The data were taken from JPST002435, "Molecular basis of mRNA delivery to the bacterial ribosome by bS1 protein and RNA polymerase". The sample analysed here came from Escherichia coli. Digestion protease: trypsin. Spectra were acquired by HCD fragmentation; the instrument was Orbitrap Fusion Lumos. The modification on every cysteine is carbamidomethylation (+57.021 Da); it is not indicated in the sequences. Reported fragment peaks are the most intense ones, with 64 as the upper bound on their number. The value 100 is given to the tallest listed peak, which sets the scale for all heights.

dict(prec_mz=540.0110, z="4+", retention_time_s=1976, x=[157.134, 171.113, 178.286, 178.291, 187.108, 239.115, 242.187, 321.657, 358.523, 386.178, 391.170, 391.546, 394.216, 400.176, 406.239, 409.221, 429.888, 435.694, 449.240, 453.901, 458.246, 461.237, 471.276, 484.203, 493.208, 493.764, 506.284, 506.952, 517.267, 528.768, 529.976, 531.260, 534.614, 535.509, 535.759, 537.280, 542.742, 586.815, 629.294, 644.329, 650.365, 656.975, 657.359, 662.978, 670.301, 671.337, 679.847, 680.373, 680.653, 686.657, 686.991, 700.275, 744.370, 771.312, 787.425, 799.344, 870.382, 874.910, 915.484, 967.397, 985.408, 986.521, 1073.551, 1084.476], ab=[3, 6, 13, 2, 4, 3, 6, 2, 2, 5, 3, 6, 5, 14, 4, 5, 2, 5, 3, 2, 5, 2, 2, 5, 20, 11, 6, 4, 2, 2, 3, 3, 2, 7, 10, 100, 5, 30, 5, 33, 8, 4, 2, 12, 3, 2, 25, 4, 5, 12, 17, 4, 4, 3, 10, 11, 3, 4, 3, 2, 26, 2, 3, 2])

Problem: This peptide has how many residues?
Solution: Residues: 19.

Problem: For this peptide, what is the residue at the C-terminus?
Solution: It is arginine (R).

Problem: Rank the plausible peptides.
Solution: VATHCTEADVSAQHIQYAR [confident]

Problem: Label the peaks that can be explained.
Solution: {"b2": 171.11, "int VS": 187.11, "int TH": 239.12, "y9^3": 358.52, "b7-18^2": 391.17, "y10^3": 391.55, "y6^2": 394.22, "b7^2": 400.18, "b4": 409.22, "y11^3": 429.89, "b8^2": 435.69, "y7^2": 458.25, "b9-18^2": 484.20, "b9^2": 493.21, "y8^2": 493.76, "y9-17^2": 528.77, "prec-18^4": 535.51, "prec-17^4": 535.76, "y4": 537.28, "b10^2": 542.74, "y10^2": 586.82, "y16^3": 629.29, "y11^2": 644.33, "y5": 650.37, "y17^3": 662.98, "b6": 670.30, "y12-17^2": 671.34, "y12^2": 679.85, "y18^3": 686.66, "y18^3 13C": 686.99, "y13^2": 744.37, "y6": 787.43, "b7": 799.34, "b8": 870.38, "b16^2": 874.91, "y7": 915.48, "b9-18": 967.40, "b9": 985.41, "y8": 986.52, "y9": 1073.55, "b10": 1084.48}

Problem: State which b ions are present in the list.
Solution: b2, b4, b6, b7, b8, b9, b10 and b16.

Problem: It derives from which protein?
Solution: 4-hydroxy-2-oxovalerate aldolase (mhpE, Q8X5J8), residues 109 to 127.

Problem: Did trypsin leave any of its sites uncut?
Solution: None were missed.

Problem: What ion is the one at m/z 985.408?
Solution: m/z: 985.408 | Ion: b9 | Description: the first 9 residues (VATHCTEAD), charge 1+